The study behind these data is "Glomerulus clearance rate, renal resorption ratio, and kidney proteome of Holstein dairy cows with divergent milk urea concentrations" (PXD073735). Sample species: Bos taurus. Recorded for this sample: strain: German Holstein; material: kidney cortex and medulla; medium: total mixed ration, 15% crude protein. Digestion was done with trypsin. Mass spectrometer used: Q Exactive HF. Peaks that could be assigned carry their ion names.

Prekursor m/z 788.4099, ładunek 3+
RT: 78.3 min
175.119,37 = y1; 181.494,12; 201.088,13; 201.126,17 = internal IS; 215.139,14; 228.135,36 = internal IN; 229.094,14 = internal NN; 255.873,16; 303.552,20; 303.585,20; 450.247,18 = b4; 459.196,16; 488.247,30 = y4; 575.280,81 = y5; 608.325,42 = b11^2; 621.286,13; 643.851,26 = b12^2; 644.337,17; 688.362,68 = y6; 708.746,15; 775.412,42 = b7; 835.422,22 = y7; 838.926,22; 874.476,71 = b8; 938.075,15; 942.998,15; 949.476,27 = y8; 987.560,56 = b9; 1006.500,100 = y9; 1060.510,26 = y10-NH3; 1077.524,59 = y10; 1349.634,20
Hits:
1. (carb)-VIGHPDIVINNAAGNFISPSER | medium, 75%
2. something unlisted | very low, 25%